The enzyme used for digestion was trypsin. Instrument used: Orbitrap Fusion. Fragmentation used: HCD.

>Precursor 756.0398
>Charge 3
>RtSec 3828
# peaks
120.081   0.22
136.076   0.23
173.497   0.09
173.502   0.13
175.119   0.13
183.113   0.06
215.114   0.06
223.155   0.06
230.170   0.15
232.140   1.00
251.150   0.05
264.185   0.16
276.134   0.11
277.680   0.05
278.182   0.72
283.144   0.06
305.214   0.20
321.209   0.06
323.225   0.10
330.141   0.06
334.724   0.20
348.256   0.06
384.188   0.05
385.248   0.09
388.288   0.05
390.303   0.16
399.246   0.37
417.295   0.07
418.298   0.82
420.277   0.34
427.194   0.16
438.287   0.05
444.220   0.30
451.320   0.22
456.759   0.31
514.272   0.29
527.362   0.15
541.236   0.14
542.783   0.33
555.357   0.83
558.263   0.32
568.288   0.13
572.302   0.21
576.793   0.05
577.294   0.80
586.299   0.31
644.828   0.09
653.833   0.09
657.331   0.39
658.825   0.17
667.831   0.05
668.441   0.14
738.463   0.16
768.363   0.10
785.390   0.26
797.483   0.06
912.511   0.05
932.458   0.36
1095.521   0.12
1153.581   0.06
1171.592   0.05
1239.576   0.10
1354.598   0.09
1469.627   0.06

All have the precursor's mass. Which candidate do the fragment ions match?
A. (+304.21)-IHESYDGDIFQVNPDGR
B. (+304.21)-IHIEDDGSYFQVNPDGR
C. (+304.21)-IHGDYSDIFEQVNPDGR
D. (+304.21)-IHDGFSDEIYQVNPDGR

B
Matches (b and y ions) = 11 for A, 25 for B, 9 for C and 9 for D.

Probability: 0.99
Fragment ions: 232.140 = y2 | 555.357 = b2 | 418.298 = b1 | 577.294 = b8-H2O²⁺ | 278.182 = b2²⁺ | 657.331 = y6 | 399.246 = b4²⁺ | 932.458 = y8 | 542.783 = b7²⁺ | 558.263 = y5 | 456.759 = b5²⁺ | 586.299 = b8²⁺ | 444.220 = y4 | 514.272 = b6²⁺ | 785.390 = y7 | 136.076 = immonium Y | 120.081 = immonium F | 334.724 = b3²⁺ | 305.214 = whole tag | 658.825 = b9-H2O²⁺ | 427.194 = y4-NH3 | 390.303 = a1 | 527.362 = a2 | 541.236 = y5-NH3 | 668.441 = b3 | 175.119 = y1 | 1095.521 = y9 | 276.134 = internal FQ | 768.363 = y7-NH3 | 1239.576 = y11 | 1354.598 = y12 | 223.155 = internal HI-CO | 215.114 = y2-NH3 | 1153.581 = b8-H2O | 797.483 = b4 | 1469.627 = y13 | 330.141 = y3-NH3 | 912.511 = b5 | 1171.592 = b8 | 667.831 = b9²⁺ | 251.150 = internal HI